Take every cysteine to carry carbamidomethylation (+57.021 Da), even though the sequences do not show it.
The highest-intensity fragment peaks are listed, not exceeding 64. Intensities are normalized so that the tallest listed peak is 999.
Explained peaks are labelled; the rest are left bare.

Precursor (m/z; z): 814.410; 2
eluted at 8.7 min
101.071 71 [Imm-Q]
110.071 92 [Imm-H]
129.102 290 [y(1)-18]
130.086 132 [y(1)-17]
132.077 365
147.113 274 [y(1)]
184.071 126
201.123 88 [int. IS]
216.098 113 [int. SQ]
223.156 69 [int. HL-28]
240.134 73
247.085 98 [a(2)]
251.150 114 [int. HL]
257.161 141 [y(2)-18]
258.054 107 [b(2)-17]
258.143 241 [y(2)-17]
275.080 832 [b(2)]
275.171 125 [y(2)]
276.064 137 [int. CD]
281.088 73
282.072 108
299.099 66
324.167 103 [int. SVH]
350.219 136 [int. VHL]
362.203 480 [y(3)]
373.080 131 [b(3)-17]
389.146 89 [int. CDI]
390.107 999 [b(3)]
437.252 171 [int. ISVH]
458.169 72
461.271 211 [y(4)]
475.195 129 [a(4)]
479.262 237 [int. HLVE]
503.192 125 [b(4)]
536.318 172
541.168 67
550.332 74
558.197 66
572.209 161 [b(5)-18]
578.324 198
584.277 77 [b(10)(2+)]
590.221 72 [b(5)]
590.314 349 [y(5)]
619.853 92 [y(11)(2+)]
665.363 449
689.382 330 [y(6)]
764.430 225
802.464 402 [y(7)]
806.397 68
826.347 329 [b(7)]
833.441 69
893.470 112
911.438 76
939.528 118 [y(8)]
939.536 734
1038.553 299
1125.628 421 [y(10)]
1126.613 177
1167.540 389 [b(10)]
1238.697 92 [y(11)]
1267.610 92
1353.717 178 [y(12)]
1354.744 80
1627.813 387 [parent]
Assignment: NCDISVHLVEVSQK (0.99)
Modified residues: only the fixed ones; Explained intensity: 70%; Cleavages seen: 12 of 13; Measured neutral mass: 1626.805 Da; Residues the ladder does not order: N1-C2

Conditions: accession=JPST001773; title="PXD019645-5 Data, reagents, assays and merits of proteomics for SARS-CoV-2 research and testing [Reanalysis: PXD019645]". Digestion was done with trypsin. Spectra from Orbitrap Fusion Lumos.